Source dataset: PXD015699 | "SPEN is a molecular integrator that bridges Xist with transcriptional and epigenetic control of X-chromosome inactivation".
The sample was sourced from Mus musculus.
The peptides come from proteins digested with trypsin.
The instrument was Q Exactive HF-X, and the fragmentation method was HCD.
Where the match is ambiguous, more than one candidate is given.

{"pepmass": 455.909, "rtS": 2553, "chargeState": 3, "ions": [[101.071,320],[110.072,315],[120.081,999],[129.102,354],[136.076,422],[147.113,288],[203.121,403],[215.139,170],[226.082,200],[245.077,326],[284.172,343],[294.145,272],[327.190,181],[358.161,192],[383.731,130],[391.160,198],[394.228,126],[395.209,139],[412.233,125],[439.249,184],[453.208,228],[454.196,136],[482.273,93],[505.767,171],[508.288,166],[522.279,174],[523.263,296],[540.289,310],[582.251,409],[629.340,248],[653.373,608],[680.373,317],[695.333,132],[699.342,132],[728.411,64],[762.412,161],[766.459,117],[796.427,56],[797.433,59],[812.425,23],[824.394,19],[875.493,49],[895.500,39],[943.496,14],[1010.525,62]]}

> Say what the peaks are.
147.113 (y_1); 284.172 (y_2); 412.233 (y_3); 540.289 (y_4); 653.373 (y_5); 327.190 (y_5^2); 766.459 (y_6); 383.731 (y_6^2); 895.500 (y_7); 1010.525 (y_8); 505.767 (y_8^2); 129.102 (y_1-18); 522.279 (y_4-18); 523.263 (y_4-17); 439.249 (y_7-18^2); 226.082 (b_2-17); 453.208 (b_4-18); 454.196 (b_4-17); 582.251 (b_5-18); 695.333 (b_6-18); 101.071 (a_1); 245.077 (internal DE); 358.161 (internal LDE); 110.072 (H immonium)

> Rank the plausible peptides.
QNLDEILQQHK, firm, 99%

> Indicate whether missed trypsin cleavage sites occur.
No missed sites.

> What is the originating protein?
Nuclear receptor corepressor 2 (Ncor2, Q9WU42), residues 656 to 666.